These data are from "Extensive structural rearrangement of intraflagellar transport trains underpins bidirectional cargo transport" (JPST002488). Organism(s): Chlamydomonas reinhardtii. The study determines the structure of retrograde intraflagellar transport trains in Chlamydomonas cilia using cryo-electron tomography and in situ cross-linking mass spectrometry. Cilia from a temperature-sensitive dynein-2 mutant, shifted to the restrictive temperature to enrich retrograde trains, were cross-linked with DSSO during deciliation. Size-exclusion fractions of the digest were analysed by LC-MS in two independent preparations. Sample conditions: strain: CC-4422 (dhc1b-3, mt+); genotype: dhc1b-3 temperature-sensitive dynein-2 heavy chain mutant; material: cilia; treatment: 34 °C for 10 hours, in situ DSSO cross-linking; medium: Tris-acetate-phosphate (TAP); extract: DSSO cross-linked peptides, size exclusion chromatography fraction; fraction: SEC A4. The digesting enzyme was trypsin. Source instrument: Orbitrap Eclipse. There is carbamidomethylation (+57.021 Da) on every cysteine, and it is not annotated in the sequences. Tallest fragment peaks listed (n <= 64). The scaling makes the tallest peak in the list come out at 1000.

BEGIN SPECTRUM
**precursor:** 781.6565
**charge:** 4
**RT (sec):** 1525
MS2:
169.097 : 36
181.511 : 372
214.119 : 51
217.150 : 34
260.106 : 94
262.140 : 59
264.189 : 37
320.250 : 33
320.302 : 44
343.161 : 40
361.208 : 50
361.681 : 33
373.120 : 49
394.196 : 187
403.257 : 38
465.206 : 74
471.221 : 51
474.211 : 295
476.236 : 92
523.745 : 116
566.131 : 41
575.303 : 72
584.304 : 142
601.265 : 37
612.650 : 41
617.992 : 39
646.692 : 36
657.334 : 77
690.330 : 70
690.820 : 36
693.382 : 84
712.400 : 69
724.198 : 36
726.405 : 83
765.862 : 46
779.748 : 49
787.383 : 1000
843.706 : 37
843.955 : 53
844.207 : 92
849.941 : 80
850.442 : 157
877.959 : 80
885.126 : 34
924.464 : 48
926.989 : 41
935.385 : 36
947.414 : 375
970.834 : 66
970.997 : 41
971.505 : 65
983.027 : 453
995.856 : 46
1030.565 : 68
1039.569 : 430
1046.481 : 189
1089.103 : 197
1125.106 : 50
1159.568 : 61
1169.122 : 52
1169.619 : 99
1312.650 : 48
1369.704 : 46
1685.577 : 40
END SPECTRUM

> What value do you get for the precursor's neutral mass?
3122.597 Da, the result of (m/z minus 1.00728) times 4.

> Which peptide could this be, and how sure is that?
AAAEQLKPCTLELGGKSPIIVCPDVDVDK, probability 99%

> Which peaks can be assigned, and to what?
214.119: b3, 260.106: internal-VC, 262.140: y2, 343.161: b4, 361.208: y3, 373.120: internal-CPD, 394.196: y7^2, 465.206: y8-H2O^2, 471.221: b5, 474.211: y8^2, 476.236: y4, 523.745: y9^2, 575.303: y5, 584.304: b6, 601.265: internal-PCTLE, 617.992: b18^3, 690.330: y6, 693.382: b20^3, 712.400: b7, 726.405: b21^3, 779.748: b22^3, 787.383: y7, 849.941: y16^2, 850.442: b24^3, 877.959: b17^2, 947.414: y8, 970.834: y26^3, 970.997: y18^2, 971.505: y18^2 isotope, 983.027: b19^2, 1030.565: b20-H2O^2, 1039.569: b20^2, 1046.481: y9, 1089.103: b21^2, 1159.568: y10, 1169.122: b22^2, 1169.619: b22^2 isotope, 1312.650: b12, 1369.704: y12

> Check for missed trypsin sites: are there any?
Cleavage was missed after K16, for a total of 1.

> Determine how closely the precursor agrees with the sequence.
The deviation from the calculated m/z of 781.6571 is -0.7 ppm.

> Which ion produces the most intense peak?
Peak m/z 787.383 -> y7: the last 7 residues (PDVDVDK), charge 1+.